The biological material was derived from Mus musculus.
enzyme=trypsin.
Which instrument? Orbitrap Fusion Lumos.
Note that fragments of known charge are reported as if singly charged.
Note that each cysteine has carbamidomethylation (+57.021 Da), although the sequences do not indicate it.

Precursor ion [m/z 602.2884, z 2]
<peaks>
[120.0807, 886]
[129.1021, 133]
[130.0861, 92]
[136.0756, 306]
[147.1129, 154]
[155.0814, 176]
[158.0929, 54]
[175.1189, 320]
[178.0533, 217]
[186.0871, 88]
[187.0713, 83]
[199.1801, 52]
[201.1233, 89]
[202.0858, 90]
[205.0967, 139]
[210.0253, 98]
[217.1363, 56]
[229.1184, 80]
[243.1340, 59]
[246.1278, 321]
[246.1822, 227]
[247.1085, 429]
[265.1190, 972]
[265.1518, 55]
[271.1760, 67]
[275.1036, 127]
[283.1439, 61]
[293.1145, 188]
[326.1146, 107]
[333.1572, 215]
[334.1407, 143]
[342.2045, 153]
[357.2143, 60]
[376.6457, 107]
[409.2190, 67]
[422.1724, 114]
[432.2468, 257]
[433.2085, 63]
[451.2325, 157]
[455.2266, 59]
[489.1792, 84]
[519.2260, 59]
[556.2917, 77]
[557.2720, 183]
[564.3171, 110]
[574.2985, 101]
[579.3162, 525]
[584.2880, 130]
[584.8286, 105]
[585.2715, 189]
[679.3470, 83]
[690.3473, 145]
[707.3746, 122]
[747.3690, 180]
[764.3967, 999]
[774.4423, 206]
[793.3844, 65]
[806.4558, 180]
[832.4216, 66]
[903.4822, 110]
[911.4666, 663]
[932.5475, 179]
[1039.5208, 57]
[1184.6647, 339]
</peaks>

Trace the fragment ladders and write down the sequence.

The precursor ion at m/z 602.2884 carries charge 2+, so its neutral mass is 1202.562 Da.

y ladder (C-terminus first), start = water + proton (19.018):
y1 147.1129: +128.0951 = K
y2 246.1822: +99.0693 = V
y 432.2468: +186.0646 = possibly W, or A + D, or E + G
y 579.3162: +147.0694 = F
y 707.3746: +128.0584 = Q
y 764.3967: +57.0221 = G
y 911.4666: +147.0699 = F
The last y ion falls 292.10 short of MH+, which corresponds to possibly E + Y

Putting the steps together: [292.10]FGQF[186.0646]VK. This is not a full sequence.

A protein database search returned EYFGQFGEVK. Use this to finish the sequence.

292.10: EY, 292.106 by calculation
186.0646: GE, 186.064 by calculation
The whole peptide comes to 1202.561 Da, against 1202.562 measured.

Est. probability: 0.99
Assigned peaks:
- immonium F, 120.08
- y1-H2O, 129.10
- y1-NH3, 130.09
- immonium Y, 136.08
- y1, 147.11
- internal GQ-CO, 158.09
- internal GQ, 186.09
- internal GE, 187.07
- internal EV-CO, 201.12
- internal FG, 205.10
- internal EV, 229.12
- y2, 246.18
- a2, 265.12
- b2-H2O, 275.10
- b2, 293.11
- internal FGQ, 333.16
- internal FGE, 334.14
- y3-H2O, 357.21
- b3-H2O, 422.17
- y4, 432.25
- internal FGEV, 433.21
- y5, 579.32
- y6-NH3, 690.35
- y6, 707.37
- y7-NH3, 747.37
- y7, 764.40
- y8, 911.47